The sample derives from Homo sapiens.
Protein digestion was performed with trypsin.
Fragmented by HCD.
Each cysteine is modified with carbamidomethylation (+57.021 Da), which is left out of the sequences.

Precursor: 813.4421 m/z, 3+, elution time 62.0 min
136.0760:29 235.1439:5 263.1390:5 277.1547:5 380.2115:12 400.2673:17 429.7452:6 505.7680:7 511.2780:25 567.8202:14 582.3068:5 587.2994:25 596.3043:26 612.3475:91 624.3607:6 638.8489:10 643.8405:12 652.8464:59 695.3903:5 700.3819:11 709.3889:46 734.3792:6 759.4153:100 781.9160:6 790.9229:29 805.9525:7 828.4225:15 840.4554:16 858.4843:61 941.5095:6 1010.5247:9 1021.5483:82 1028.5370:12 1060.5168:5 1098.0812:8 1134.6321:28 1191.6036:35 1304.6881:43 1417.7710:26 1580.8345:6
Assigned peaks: 136.0760 imm Y, 235.1439 internal YV-CO, 263.1390 internal YV, 277.1547 internal YL, 380.2115 y6(2+), 400.2673 y3, 429.7452 y7(2+), 505.7680 b10-H2O(2+), 511.2780 y8(2+), 567.8202 y9(2+), 587.2994 b11-H2O(2+), 596.3043 b11(2+), 612.3475 y5, 624.3607 y10(2+), 643.8405 b12-H2O(2+), 652.8464 b12(2+), 695.3903 b7-H2O, 700.3819 b13-H2O(2+), 709.3889 b13(2+), 759.4153 y6, 781.9160 b14-H2O(2+), 790.9229 b14(2+), 805.9525 y13(2+), 828.4225 b8, 840.4554 b15(2+), 858.4843 y7, 941.5095 b9, 1010.5247 b10-H2O, 1021.5483 y8, 1028.5370 b10, 1098.0812 b19(2+), 1134.6321 y9, 1191.6036 b11, 1304.6881 b12, 1417.7710 b13, 1580.8345 b14
Proposed peptide: SLADRLGDLSYLIYVFPDRPK
Conf.: confident
Formula: C113H176N28O32; Monoisotopic mass: 2437.3005 Da; Mass error: +1.6 ppm; Cleavages seen: 11 of 20; Protein: Signal transducer and activator of transcription 5A (STAT5A, P42229); Residues: 655-675; Measured neutral mass: 2437.304 Da; Residues the ladder does not order: S1-D8, P17-D18, P20-K21